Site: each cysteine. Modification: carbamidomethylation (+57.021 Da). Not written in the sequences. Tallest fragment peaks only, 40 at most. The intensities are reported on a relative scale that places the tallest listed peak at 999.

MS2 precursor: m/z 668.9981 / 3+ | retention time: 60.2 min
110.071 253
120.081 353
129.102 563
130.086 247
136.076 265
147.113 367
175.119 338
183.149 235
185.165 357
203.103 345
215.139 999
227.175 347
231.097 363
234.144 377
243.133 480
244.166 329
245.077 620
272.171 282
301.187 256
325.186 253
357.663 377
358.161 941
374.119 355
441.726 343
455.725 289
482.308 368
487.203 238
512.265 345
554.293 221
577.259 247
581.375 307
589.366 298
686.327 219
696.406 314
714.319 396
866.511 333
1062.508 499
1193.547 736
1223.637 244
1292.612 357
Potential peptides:
1) LEDEILVMDDQN(+0.98)NKLSK 0.70
2) LEDEILVMDDQ(+0.98)NNKLSK 0.25
From protein: Myosin-11 (MYH11, P35749)
Location: 983-999
Observed mass: 2003.972 Da
Ion assignments (best match): 147.113 -> y1 +K | 234.144 -> y2 +S | 589.366 -> y5 +NKL | 1062.508 -> y9 | 1193.547 -> y10 +M | 1292.612 -> y11 +V | 243.133 -> b2 +LE | 358.161 -> b3 +D | 487.203 -> b4 +E | 129.102 -> y1-H2O | 130.086 -> y1-NH3 | 215.139 -> a2 | 374.119 -> internal-EDE

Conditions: The origin of the sample is Homo sapiens. Sample details: clinical group: histologically normal; time: adult; material: urinary bladder; extract: SDS-PAGE gel protein fractionation; method: gel fractionation, LTQ Orbitrap Elite; fraction: 14. Digested with trypsin. The method of fragmentation was HCD.